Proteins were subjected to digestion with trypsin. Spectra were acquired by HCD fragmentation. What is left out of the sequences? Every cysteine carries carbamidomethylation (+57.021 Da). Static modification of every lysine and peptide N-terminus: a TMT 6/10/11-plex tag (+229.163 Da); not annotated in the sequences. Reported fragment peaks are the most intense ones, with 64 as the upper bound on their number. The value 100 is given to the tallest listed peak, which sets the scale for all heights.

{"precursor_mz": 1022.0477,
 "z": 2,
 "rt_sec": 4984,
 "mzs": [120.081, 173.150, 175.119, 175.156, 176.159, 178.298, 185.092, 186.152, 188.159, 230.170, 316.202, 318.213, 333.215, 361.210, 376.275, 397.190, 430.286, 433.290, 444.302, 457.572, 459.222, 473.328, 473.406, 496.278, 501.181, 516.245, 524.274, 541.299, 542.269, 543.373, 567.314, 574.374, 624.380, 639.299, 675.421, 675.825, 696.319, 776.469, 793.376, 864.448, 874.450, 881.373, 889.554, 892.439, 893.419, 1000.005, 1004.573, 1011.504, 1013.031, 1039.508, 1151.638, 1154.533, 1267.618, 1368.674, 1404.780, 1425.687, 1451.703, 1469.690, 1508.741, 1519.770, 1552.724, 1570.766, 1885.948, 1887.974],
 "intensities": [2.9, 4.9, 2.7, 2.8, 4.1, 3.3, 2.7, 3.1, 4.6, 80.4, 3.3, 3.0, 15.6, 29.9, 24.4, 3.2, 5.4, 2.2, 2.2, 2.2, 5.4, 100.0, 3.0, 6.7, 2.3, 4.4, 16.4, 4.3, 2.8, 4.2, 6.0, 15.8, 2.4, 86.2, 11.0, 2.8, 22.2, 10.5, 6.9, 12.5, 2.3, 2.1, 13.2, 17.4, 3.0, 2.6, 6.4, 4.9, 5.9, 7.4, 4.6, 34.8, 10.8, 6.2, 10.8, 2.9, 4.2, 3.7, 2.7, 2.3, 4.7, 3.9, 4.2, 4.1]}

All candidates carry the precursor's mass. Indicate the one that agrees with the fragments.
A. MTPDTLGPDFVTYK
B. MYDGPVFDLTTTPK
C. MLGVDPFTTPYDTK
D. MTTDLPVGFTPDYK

B
b and y ions that find a matching peak: 2 for A, 20 for B, 2 for C and 2 for D.

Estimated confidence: 0.99
Fragment assignments: 120.081 Imm-F; 230.170 whole tag; 333.215 a1; 361.210 b1; 376.275 y1; 459.222 int(PVFD); 473.328 y2; 496.278 a2; 524.274 b2; 567.314 y8-18^2; 574.374 y3; 639.299 b3; 675.421 y4; 696.319 b4; 776.469 y5; 793.376 b5; 864.448 a6; 889.554 y6; 892.439 b6; 1004.573 y7; 1013.031 precursor-18^2; 1039.508 b7; 1151.638 y8; 1154.533 b8; 1267.618 b9; 1368.674 b10; 1404.780 y11; 1451.703 b11-18; 1570.766 b12